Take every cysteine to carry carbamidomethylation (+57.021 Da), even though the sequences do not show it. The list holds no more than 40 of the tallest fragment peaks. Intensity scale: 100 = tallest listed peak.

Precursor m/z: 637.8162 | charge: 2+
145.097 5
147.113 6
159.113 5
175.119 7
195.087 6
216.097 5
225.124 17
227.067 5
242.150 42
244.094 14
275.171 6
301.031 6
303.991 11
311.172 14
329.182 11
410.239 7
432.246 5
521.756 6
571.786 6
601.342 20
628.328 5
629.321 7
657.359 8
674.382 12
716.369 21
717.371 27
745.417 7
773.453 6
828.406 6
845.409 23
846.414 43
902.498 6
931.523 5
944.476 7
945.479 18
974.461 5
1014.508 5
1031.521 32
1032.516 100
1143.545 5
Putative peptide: DQEEVSQAIQK [99%]
Modifications: none
Elemental formula: C52H87N15O22
Monoisotopic mass: 1273.6150 Da
Error: +2.2 ppm
Share of listed intensity explained: 22%
Neutral mass: 1273.618 Da
Residues the ladder does not order: D1-Q2, S6-I9
Peak labels:
y1 147.11
y2 275.17
y6 674.38
y7 773.45
y8 902.50
y9 1031.52
b2 244.09
y6-NH3 657.36
y6-NH3^2 329.18
y9-NH3 1014.51
y10-NH3^2 571.79
b2-NH3 227.07
a2 216.10
Probable co-eluting peptide: LQSVEDGVQAAR (2+, m/z 636.83): y1 175.12, b2 242.15, y6 601.34, y7 716.37, b8 828.41, y8 845.41, y9 944.48

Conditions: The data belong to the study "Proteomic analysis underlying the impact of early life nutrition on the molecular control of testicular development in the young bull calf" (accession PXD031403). The sample was prepared from Bos taurus. Experimental condition: material: testes parenchyma. Digested with trypsin. Instrument: Q Exactive, HCD.